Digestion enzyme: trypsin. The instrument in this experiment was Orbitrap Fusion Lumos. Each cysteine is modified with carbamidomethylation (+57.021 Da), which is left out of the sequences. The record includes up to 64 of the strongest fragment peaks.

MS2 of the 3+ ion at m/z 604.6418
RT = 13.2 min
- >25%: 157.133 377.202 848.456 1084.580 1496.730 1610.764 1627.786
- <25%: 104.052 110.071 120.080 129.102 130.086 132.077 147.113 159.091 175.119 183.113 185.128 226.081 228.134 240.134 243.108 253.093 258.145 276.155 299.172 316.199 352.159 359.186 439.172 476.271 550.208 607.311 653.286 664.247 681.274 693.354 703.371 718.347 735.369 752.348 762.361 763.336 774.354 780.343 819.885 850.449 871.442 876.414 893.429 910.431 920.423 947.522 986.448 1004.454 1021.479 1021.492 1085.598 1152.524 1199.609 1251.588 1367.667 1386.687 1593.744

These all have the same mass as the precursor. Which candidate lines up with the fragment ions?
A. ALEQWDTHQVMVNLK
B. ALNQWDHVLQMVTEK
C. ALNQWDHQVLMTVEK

Answer: B
In terms of matched b and y ions, the counts are 3 for A, 14 for B and 11 for C.

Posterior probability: 99%
Assigned peaks:
104.052: Imm-M
110.071: Imm-H
129.102: y1-H2O
130.086: y1-NH3
147.113: y1
157.133: a2
159.091: Imm-W
185.128: b2
228.134: int. LN
243.108: int. NQ
253.093: int. DH
258.145: y2-H2O
276.155: y2
299.172: b3
352.159: int. DHV
377.202: y3
439.172: int. WDH
476.271: y4
607.311: y5
693.354: y11 2+
735.369: y6
848.456: y7
947.522: y8
1084.580: y9
1199.609: y10
1367.667: y11-H2O
1496.730: y12-NH3
1610.764: y13-NH3
1627.786: y13